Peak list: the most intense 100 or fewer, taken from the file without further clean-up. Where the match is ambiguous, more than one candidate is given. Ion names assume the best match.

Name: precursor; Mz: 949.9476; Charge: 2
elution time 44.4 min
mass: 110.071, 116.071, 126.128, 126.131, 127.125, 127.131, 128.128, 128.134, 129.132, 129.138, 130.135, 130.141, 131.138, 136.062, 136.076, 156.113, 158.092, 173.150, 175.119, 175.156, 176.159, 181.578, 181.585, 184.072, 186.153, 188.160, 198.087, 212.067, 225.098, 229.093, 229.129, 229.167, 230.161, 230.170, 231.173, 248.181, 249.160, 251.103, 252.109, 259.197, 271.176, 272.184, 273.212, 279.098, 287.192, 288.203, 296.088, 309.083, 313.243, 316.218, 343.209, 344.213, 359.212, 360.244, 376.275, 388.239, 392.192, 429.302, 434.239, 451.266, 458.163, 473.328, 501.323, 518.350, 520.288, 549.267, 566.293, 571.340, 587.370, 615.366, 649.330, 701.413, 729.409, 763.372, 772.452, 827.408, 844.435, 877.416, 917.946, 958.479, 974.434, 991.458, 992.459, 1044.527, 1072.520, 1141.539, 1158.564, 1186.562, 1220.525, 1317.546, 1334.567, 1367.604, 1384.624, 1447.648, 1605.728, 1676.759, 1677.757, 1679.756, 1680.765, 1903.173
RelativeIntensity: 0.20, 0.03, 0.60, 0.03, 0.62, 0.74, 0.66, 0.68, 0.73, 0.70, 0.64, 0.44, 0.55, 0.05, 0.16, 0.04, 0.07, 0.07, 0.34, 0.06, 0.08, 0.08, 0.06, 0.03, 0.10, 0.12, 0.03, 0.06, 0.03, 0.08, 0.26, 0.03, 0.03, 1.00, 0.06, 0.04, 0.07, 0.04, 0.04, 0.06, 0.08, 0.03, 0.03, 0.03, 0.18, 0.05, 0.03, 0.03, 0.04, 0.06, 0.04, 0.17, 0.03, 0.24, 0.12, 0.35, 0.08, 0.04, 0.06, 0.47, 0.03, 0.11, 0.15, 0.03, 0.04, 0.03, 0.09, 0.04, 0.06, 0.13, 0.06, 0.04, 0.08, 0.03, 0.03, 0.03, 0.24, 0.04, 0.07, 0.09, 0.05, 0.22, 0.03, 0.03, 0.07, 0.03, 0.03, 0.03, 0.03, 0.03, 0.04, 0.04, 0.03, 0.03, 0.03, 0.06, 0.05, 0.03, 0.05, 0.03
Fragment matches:
126.128 → reporter
126.131 → reporter
127.125 → reporter
127.131 → reporter
128.128 → reporter
128.134 → reporter
129.132 → reporter
129.138 → reporter
130.135 → reporter
130.141 → reporter
131.138 → reporter
136.076 → immonium Y
158.092 → y1-NH3
175.119 → y1
230.170 → tag ion
231.173 → tag ion M+1
259.197 → a1
271.176 → y2-NH3
287.192 → b1
288.203 → y2
360.244 → a2
388.239 → b2
434.239 → y3-NH3
451.266 → y3
458.163 → internal NNDN
473.328 → a3
501.323 → b3
549.267 → y4-NH3
566.293 → y4
587.370 → a4
615.366 → b4
649.330 → y5-CH4SO
701.413 → a5
729.409 → b5
763.372 → y6-CH4SO
827.408 → b6-NH3
844.435 → b6
877.416 → y7-CH4SO
917.946 → prec-CH4SO++
958.479 → b7
991.458 → y8-CH4SO
992.459 → y8-CH4SO M+1
1044.527 → a8
1072.520 → b8
1158.564 → a9
1186.562 → b9
1220.525 → y10-CH4SO
1334.567 → y11-CH4SO
1384.624 → b11-CH4SO
1447.648 → y12-CH4SO
Match: (+229.16)-GTINNDNNNM(+15.99)DYLR
Estimated confidence: very strong
Other possibilities: none in contention
PTMs: a TMT 6/10/11-plex tag on the N-terminus and oxidation on M10
Calculated monoisotopic mass: 1897.8791 Da
Mass error: +0.8 ppm
Matched intensity: 80%
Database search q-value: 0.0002

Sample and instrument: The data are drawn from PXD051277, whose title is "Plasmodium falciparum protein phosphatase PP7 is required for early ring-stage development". The sample material stems from Plasmodium falciparum 3D7. enzyme=trypsin. Spectra were recorded on Orbitrap Eclipse using HCD fragmentation.